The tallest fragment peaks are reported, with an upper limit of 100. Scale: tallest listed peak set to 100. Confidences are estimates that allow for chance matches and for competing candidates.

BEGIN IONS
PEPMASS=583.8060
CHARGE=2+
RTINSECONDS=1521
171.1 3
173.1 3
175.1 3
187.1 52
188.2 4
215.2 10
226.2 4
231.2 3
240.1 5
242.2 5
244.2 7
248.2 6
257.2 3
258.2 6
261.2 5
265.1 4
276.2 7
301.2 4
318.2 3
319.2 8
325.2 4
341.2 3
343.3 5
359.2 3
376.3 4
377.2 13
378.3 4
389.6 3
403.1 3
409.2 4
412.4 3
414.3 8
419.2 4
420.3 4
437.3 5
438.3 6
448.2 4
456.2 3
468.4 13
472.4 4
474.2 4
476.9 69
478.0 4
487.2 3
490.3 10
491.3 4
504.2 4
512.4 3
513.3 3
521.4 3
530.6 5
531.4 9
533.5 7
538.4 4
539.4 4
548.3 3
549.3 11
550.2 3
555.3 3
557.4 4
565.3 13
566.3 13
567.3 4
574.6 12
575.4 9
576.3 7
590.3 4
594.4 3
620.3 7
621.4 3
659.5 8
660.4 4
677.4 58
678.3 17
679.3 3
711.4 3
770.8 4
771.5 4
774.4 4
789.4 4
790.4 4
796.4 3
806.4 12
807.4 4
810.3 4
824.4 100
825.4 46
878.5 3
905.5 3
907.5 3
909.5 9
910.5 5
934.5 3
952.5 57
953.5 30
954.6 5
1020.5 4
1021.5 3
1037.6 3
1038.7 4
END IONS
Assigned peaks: 276.2 y2; 377.2 y3; 549.3 y5; 620.3 y6; 677.4 y7; 824.4 y8; 952.5 y9; 476.9 y9++; 215.2 b2; 343.3 b3; 490.3 b4; 790.4 b8; 1020.5 b10; 258.2 y2-H2O; 359.2 y3-H2O; 474.2 y4-H2O; 531.4 y5-H2O; 806.4 y8-H2O; 934.5 y9-H2O; 325.2 b3-H2O; 472.4 b4-H2O; 187.1 a2; 574.6 parent-H2O++; 378.3 y3 13C; 491.3 b4 13C; 550.2 y5 13C; 621.4 y6 13C; 678.3 y7 13C; 825.4 y8 13C; 953.5 y9 13C; 1021.5 b10 13C
First choice: TIKFGAGDTEK
Posterior probability: 99%
Modifications: none | Calculated mass: 1165.5979 Da | Error: -0.4 ppm | Share of listed intensity explained: 64% | Bond coverage: 8 of 10 | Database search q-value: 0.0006 | Observed mass: 1165.597 Da | Residues whose order the peaks leave open: T1-I2, G7-D8

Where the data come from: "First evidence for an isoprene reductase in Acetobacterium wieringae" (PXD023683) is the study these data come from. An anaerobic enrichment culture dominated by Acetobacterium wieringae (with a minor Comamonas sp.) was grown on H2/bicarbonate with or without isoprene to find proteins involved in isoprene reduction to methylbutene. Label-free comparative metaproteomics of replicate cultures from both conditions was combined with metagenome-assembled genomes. The peptides come from proteins digested with trypsin. MS2 spectra: HCD, acquired on Orbitrap Fusion Lumos. Low-resolution MS/MS; allow 0.5 m/z on fragment masses.